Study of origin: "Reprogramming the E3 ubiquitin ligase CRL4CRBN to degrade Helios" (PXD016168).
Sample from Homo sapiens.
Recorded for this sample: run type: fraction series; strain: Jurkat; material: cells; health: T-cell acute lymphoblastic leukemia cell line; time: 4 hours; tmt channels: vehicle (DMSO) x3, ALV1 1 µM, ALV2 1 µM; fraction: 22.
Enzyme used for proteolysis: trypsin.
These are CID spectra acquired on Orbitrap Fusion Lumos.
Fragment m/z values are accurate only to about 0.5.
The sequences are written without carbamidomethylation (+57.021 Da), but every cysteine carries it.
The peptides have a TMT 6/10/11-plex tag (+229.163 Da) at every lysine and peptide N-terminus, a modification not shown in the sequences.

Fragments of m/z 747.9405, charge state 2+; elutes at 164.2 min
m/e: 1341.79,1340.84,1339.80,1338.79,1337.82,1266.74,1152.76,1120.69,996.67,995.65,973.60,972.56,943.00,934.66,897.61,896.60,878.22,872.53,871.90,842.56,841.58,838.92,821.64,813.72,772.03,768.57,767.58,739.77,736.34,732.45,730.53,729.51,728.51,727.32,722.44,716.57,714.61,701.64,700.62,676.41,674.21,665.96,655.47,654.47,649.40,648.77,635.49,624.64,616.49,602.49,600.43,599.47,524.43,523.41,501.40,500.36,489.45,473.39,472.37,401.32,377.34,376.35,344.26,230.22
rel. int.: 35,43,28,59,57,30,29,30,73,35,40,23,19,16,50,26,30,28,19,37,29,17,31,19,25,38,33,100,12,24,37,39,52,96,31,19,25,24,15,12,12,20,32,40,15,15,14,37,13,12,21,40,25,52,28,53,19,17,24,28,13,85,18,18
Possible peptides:
#1 NGVVELMFK: confident
Modified residues: only the fixed ones
Cleavages seen: 8 of 8
Precursor neutral mass: 1493.866 Da
Peak annotations:
mz,ion
376.35,y1
500.36,b3
523.41,y2
654.47,y3
599.47,b4
995.65,y6
767.58,y4
841.58,b6
401.32,b2
896.60,y5
472.37,a3
972.56,b7
600.43,b4 M+1
344.26,b1
377.34,y1 M+1